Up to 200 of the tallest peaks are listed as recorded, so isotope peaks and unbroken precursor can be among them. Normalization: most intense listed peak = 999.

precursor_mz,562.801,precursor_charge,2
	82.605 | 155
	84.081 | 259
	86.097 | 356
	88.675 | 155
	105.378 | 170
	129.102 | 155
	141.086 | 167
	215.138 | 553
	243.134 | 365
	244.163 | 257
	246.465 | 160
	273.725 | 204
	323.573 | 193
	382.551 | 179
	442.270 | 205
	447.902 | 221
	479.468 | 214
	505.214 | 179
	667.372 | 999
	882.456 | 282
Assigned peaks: 244.16 = y2 +PK | 442.27 = y4 +PT | 667.37 = y6 +PQ | 882.46 = y8 +SQ | 243.13 = b2 +LE | 129.10 = y1-H2O | 215.14 = a2 | 84.08 = Imm-K-NH3 | 86.10 = Imm-L/I
Suggested sequence: LESQPQPTPK
Match confidence: very likely, 90%
Formula: C49H81N13O17
Theoretical neutral mass: 1123.5873 Da
From protein: Flagellar motor switch protein FliN (BATR1942_05960, A0ABN3Z8Y2)
Location: 254-263
Organism: Bacillus atrophaeus
Neutral mass: 1123.587 Da

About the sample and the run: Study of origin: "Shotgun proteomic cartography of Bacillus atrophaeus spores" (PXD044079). Organism: Bacillus atrophaeus ATCC 9372. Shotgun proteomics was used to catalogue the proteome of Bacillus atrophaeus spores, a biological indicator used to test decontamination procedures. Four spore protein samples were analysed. Experimental condition: strain: ATCC 9372; material: spores; extract: SDS-PAGE single band, trypsin digest. Peptides were generated by digestion with trypsin. Instrument = Q Exactive HF.